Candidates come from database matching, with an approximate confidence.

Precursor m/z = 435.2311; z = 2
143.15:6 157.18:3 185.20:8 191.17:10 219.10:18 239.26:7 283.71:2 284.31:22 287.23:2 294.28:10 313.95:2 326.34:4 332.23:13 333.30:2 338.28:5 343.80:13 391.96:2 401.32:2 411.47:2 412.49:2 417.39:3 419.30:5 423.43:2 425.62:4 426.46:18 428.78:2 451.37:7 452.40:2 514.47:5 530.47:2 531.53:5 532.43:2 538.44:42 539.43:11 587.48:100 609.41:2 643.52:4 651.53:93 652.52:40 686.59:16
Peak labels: y2 +YR = 338.28, y3 +L = 451.37, y4 +S = 538.44, y5 +L = 651.53, y5++ = 326.34, y6++ +M = 391.96, b2 +SM = 219.10, b3 +L = 332.23, b4 +S = 419.30, y1-H2O = 157.18, b4-H2O = 401.32, b5-H2O = 514.47, a2 = 191.17, parent-H2O++ = 426.46, y3 iso1 = 452.40, y4 iso1 = 539.43, y5 iso1 = 652.52
Potential peptides:
1. SMLSLYR (confidence 99%)
Chemical formula: C38H64N10O11S
Precursor error: -0.0 ppm
Intensity explained: 56%
Cleavages seen: 5 of 6
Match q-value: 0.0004
Observed mass: 868.448 Da
Order not fixed by the main ion series: Y6-R7

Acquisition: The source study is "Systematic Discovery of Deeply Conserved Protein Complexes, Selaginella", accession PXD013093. Species: Selaginella moellendorffii. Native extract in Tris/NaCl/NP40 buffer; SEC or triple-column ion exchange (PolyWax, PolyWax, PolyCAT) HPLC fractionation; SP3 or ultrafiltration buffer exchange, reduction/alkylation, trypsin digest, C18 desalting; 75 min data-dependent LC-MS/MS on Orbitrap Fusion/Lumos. Conditions of this sample: run type: fraction series; material: green tissue; extract: native protein extract, size exclusion chromatography; fraction: SEC fraction 26. Digestion was done with trypsin. The data come from Orbitrap Fusion Lumos. The fragment scans are low resolution (about ±0.5 m/z).